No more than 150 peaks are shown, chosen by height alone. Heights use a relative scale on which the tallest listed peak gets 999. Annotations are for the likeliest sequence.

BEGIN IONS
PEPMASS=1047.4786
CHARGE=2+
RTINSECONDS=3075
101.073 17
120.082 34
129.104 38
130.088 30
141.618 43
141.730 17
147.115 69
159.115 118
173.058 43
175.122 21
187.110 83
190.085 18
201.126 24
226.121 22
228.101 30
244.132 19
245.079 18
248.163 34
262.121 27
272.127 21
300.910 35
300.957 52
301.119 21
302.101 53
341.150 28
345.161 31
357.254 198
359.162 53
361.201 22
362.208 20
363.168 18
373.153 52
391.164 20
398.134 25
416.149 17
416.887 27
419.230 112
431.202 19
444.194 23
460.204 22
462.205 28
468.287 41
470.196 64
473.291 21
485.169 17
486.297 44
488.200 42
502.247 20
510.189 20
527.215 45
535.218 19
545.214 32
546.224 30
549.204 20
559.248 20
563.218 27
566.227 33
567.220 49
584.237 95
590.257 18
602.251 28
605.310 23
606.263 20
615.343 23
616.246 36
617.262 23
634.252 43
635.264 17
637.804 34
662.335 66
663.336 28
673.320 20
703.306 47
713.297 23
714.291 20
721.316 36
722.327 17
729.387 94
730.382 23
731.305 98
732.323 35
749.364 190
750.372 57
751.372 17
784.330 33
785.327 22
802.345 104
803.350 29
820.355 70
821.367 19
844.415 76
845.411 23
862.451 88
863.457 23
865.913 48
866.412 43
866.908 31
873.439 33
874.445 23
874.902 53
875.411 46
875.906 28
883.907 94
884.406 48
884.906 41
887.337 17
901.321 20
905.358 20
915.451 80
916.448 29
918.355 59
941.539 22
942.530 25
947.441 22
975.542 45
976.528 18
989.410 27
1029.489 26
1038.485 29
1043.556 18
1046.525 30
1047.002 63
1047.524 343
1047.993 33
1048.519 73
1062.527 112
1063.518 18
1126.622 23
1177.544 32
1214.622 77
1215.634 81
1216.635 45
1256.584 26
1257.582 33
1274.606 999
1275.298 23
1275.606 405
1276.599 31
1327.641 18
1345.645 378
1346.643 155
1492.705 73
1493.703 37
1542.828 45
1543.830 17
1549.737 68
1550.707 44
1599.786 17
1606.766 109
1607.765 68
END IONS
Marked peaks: 1274.606 is y11 | 1275.606 is y11 isotope | 1345.645 is y12 | 357.254 is y3 | 1346.643 is y12 isotope | 159.115 is a2 | 1062.527 is y9 | 1606.766 is y15 | 802.345 is b9-H2O | 731.305 is b8-H2O | 584.237 is b7-H2O | 729.387 is y6 | 187.110 is b2 | 915.451 is y8 | 844.415 is y7 | 1492.705 is y13 | 820.355 is b9 | 147.115 is y1 | 1549.737 is y14 | 1607.765 is y15 isotope | 470.196 is b5-H2O | 302.101 is int GDE | 359.162 is b4 | 527.215 is b6-H2O | 486.297 is y4 | 173.058 is int GD | 488.200 is b5 | 468.287 is y4-H2O | 129.104 is y1-H2O | 1493.703 is y13 isotope | 637.804 is y11++ | 120.082 is Imm-F | 1257.582 is y11-NH3 | 1177.544 is y10 | 1276.599 is y11 2nd isotope | 546.224 is int PDFAD | 130.088 is y1-NH3 | 916.448 is y8 isotope | 1038.485 is parent-H2O++ | 803.350 is b9-H2O isotope | 341.150 is b4-H2O | 602.251 is b7 | 262.121 is int GGF | 1256.584 is y11-H2O | 615.343 is y5 | 845.411 is y7 isotope | 226.121 is b3-H2O | 272.127 is int VGD | 301.119 is int ADN | 673.320 is y12++ | 391.164 is int EGGF | 244.132 is b3 | 1327.641 is y12-H2O | 245.079 is int DE
Interpretation: SVGDEGGFAPDFADNEEPLK
Est. probability: 99%
Mods: none; Chemical formula: C91H132N22O35; Calculated monoisotopic mass: 2092.9225 Da; Mass error: +9.6 ppm; Matched intensity: 55%; Bond coverage: 17 of 19; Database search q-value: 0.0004; Specificity: one end was not made by the enzyme

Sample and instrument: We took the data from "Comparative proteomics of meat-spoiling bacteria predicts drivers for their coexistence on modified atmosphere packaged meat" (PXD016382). Conditions of this sample: material: bacterial cells; medium: meat simulation medium; time: exponential growth phase. Digest: trypsin. Measured on Q Exactive HF-X (HCD).